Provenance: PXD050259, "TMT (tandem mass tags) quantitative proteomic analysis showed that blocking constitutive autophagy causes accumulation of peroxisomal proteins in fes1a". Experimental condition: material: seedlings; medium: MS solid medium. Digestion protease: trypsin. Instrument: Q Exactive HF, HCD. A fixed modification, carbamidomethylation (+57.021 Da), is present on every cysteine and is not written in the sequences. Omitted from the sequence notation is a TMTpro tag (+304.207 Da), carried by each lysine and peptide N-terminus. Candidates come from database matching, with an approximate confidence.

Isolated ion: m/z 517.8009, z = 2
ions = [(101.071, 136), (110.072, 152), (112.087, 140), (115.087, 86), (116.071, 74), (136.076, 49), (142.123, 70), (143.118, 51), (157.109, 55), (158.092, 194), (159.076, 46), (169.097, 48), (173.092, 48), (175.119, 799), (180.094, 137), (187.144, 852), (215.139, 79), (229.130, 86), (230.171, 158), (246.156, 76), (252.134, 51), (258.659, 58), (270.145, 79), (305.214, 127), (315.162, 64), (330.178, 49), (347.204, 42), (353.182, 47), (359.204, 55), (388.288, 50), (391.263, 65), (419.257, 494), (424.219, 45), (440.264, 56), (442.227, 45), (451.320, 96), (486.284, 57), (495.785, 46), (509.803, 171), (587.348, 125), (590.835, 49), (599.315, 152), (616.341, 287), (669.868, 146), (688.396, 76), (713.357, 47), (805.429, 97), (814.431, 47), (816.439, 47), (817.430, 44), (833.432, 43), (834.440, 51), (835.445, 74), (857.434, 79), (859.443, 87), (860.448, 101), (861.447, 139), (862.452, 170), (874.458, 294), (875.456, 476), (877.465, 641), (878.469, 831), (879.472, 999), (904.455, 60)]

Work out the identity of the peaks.
mz,ion
175.12,y1
246.16,y2
347.20,y3
616.34,y6
419.26,b1
587.35,b3
688.40,b4
157.11,y1-H2O
158.09,y1-NH3
229.13,y2-NH3
330.18,y3-NH3
599.32,y6-NH3
391.26,a1
252.13,int(PAT-H2O)
270.15,int(PAT)
442.23,int(PATTA)
112.09,immonium R-NH3
305.21,tag ion

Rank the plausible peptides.
NPATTAR (0.98)